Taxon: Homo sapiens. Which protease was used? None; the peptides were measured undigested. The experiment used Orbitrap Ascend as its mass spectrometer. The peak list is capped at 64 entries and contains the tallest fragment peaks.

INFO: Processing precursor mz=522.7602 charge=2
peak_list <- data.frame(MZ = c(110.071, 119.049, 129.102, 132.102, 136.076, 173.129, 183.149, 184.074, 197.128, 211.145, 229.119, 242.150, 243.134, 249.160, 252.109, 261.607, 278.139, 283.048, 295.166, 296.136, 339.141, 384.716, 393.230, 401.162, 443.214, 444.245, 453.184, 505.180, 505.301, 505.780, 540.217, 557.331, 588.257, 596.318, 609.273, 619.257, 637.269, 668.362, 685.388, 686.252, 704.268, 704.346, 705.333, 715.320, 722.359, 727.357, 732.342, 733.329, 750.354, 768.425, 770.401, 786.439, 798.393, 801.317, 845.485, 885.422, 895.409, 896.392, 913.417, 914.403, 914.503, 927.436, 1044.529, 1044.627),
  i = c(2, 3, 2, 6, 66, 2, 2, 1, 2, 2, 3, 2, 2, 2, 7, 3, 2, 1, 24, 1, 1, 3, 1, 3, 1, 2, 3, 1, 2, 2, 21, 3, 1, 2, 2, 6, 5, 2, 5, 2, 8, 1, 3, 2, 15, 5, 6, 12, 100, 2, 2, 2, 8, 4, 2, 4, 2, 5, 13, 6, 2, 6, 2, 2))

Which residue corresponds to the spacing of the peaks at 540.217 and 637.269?
Observed 97.052, residue mass 97.053, matched to proline (P).

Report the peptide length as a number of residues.
The peptide has 9 residues.

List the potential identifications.
HNSNSPLYL
Match probability: 99%

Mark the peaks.
ion	m/z
b7	750.354
Y immonium	136.076
y2	295.166
b5	540.217
a7	722.359
b8	913.417
b7-NH3	733.329
b2	252.109
y1	132.102
b7-H2O	732.342
b6-H2O	619.257
b6	637.269
b8-NH3	896.392
a8	885.422
b5-H2O++	261.607
b4	453.184
internal PL-CO	183.149
a6	609.273
y4	505.301
b8-H2O	895.409
H immonium	110.071
internal PL	211.145
b3	339.141

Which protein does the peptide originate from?
Solute carrier organic anion transporter family member 2B1 (SLCO2B1, O94956), residues 219 to 227.

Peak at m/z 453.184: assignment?
What appears at m/z 453.184 is b4, namely the first 4 residues (HNSN), charge 1+.

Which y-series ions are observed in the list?
y1, y2 and y4.